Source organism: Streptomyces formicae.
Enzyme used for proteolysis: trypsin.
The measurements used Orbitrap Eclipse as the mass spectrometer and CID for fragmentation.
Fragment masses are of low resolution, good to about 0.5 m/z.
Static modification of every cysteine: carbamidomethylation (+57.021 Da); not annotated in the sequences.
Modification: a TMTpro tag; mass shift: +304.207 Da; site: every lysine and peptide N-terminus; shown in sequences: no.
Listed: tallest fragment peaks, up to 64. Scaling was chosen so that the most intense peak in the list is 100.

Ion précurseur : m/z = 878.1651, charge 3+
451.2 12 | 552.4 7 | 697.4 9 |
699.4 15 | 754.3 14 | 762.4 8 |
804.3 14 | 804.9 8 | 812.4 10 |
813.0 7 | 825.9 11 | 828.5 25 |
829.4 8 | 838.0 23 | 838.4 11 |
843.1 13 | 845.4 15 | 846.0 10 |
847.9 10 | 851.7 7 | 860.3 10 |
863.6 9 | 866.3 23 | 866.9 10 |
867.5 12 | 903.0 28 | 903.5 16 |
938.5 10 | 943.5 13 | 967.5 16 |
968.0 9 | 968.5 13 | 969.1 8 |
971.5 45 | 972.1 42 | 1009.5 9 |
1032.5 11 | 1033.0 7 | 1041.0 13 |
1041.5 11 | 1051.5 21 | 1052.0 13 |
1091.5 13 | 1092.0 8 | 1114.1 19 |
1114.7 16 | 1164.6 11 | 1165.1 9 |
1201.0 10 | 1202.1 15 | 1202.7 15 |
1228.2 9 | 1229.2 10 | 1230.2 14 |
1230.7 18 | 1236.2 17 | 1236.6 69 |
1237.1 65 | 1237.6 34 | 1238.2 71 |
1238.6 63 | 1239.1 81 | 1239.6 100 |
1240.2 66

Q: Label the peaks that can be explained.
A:
451.2 → y1 +K
552.4 → y2 +T
699.4 → y3 +F
828.5 → y4 +E
943.5 → y5 +D
762.4 → y7^2 +FK
812.4 → y8^2 +T
847.9 → y9^2 +A
1114.1 → y15^2
697.4 → b4
754.3 → b5 +G
938.5 → b7 +LA
1009.5 → b8 +A
845.4 → b11^2 +TFK
903.0 → b12^2 +D
967.5 → b13^2 +E
1041.0 → b14^2 +F
1091.5 → b15^2 +T
829.4 → y4 iso1

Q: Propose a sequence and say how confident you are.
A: TYGAGLAATFKDEFTK (prob. 0.99)

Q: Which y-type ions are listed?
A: y1, y2, y3, y4, y5, y7, y8, y9 and y15.